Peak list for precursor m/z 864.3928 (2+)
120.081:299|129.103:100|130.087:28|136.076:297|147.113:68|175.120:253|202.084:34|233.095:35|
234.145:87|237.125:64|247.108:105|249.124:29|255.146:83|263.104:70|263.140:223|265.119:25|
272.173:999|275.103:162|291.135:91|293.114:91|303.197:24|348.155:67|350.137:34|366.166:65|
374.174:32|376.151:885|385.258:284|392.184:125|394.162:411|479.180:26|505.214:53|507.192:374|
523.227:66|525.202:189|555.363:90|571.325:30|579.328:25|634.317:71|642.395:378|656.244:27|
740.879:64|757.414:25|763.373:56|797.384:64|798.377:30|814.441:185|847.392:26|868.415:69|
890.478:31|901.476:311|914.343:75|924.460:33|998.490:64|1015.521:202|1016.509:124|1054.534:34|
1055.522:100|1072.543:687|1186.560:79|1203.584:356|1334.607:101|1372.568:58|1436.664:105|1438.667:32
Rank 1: (+42.01)-SYTMMGNSGDSGLIPR
Probability correct: 99%
Mods: acetylation on the N-terminus
Protein: Kinesin-like protein KIF16B (KIF16B, Q96L93)
Precursor neutral mass: 1726.771 Da
Residues the ladder does not order: S1-Y2, G9-D10, G12-L13
Annotation: 136.076 imm(Y); 175.120 y1; 202.084 int NS; 233.095 int TM; 255.146 y2-NH3; 265.119 a2; 272.173 y2; 275.103 b2-H2O; 293.114 b2; 366.166 a3; 376.151 b3-H2O; 385.258 y3; 394.162 b3; 507.192 b4-H2O; 525.202 b4; 555.363 y5; 642.395 y6; 656.244 b5; 814.441 y8; 901.476 y9; 914.343 b8; 998.490 y10-NH3; 1015.521 y10; 1054.534 y11-H2O; 1055.522 y11-NH3; 1072.543 y11; 1186.560 y12-NH3; 1203.584 y12

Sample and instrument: organism=Homo sapiens. Cleavage enzyme: trypsin. The peptide ions were fragmented by HCD.